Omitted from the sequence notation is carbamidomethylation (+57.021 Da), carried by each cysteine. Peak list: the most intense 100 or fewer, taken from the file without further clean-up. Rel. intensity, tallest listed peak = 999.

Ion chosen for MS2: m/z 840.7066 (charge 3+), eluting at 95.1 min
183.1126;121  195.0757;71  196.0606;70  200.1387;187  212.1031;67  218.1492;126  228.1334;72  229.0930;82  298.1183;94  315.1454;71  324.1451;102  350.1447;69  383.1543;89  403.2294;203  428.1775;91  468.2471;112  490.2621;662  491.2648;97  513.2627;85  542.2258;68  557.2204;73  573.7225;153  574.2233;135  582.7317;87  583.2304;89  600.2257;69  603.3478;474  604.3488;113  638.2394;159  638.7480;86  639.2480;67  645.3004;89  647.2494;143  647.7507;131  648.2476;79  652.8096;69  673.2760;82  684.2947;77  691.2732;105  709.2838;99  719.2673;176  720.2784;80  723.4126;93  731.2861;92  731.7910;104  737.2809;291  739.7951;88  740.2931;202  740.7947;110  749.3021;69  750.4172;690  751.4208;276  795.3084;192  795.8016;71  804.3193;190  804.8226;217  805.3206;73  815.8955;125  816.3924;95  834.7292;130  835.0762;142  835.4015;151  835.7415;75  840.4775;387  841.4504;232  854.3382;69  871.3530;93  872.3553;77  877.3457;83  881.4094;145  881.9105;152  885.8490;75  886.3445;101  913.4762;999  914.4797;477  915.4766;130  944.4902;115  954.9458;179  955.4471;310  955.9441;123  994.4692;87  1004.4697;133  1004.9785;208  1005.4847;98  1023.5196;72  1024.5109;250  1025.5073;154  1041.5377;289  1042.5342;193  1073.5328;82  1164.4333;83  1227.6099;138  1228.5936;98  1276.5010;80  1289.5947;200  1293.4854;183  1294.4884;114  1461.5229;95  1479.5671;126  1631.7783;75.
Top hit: EM[Oxidation]HWHPNTDEWQYFISGQAK 0.99
Molecular formula: C114H154N30O34S
Theoretical neutral mass: 2519.0964 Da
Intensity explained: 63%
Protein match: Oxalate decarboxylase (BATR1942_14555, A0ABN3ZFJ5)
Location: 271-290
Measured neutral mass: 2519.098 Da
Order taken from the database: E1-W4, P6-D9, G17-Q18, A19-K20
Fragment annotation: 200.14 is y2-H2O, 212.10 is internal-PN, 218.15 is y2, 315.15 is internal-WQ, 324.15 is internal-HW, 350.14 is b3-CH4SO, 403.23 is y4, 428.18 is internal-PNTD, 490.26 is y5, 491.26 is y5 M+1, 557.22 is internal-PNTDE, 573.72 is b9-H2O 2+, 574.22 is b9-H2O 2+ M+1, 582.73 is b9 2+, 583.23 is b9 2+ M+1, 600.23 is b4, 603.35 is y6, 604.35 is y6 M+1, 638.24 is b10-H2O 2+, 647.25 is b10 2+, 647.75 is b10 2+ M+1, 648.25 is b10 2+ M+2, 709.28 is a5, 719.27 is b5-H2O, 731.29 is b11-H2O 2+, 731.79 is b11-NH3 2+, 737.28 is b5, 740.29 is b11 2+, 740.79 is b11 2+ M+1, 750.42 is y7, 751.42 is y7 M+1, 795.31 is b12-H2O 2+, 804.32 is b12 2+, 804.82 is b12 2+ M+1, 805.32 is b12 2+ M+2, 877.35 is b13-NH3 2+, 885.85 is b13 2+, 886.34 is b13 2+ M+1, 913.48 is y8, 914.48 is y8 M+1, 915.48 is y8 M+2, 1023.52 is y9-H2O, 1024.51 is y9-NH3, 1025.51 is y9-NH3 M+1, 1041.54 is y9, 1042.53 is y9 M+1, 1164.43 is b9, 1227.61 is y10, 1293.49 is b10, 1294.49 is b10 M+1, 1479.57 is b11

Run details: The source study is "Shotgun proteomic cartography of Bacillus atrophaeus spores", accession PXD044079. The sample under study is from Bacillus atrophaeus ATCC 9372. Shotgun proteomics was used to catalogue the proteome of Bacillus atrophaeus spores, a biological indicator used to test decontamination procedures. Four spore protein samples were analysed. Sample conditions: strain: ATCC 9372; material: spores; extract: SDS-PAGE single band, trypsin digest. Protein cleavage by trypsin. Instrument for these spectra: Q Exactive HF.